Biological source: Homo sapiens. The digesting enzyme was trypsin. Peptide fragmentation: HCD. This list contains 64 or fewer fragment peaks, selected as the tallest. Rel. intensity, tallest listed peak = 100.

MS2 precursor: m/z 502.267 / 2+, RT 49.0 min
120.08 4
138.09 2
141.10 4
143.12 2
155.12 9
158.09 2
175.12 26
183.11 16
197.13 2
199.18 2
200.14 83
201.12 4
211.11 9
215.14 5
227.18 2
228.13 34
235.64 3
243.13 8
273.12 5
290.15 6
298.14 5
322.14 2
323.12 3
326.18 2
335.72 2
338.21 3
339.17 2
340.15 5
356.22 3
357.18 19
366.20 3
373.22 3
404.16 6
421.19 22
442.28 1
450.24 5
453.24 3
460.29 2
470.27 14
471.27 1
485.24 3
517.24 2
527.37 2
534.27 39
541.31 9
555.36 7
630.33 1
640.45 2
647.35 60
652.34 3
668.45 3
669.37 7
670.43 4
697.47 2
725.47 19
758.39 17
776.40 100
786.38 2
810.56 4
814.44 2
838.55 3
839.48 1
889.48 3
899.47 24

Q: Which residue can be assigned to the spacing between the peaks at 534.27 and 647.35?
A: Measured gap 113.08 versus residue mass 113.08: a match to leucine or isoleucine (L/I).

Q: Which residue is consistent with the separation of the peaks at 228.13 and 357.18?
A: The step is 129.05; glutamine (Q) with deamidation has residue mass 129.04 and matches it.

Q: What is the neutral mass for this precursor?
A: 1002.519 Da, where the mass equals 2 times (m/z − 1.00728).

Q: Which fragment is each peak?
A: 175.12 [y1 +R], 290.15 [y2 +D], 421.19 [y3 +M], 534.27 [y4 +L], 647.35 [y5 +L], 776.40 [y6 +Q[+0.9840]], 889.48 [y7 +L], 228.13 [b2 +NL], 357.18 [b3 +Q[+0.9840]], 158.09 [y1-NH3], 273.12 [y2-NH3], 404.16 [y3-NH3], 517.24 [y4-NH3], 630.33 [y5-NH3], 758.39 [y6-H2O], 211.11 [b2-NH3], 339.17 [b3-H2O], 340.15 [b3-NH3], 200.14 [a2], 199.18 [LL-CO internal], 215.14 [LQ[+0.9840]-CO internal], 227.18 [LL internal], 243.13 [LQ[+0.9840] internal], 356.22 [LQ[+0.9840]L internal]

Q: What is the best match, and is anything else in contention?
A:
#1 NLQ[+0.9840]LLMDR - 99%
Probable second peptide in the scan: RLATLLGLQAPPTR (3+, m/z 502.98): 373.22 [y3], 442.28 [b4], 470.27 [y4], 541.31 [y5], 555.36 [b5], 668.45 [b6], 669.37 [y6], 725.47 [b7], 838.55 [b8], 839.48 [y8]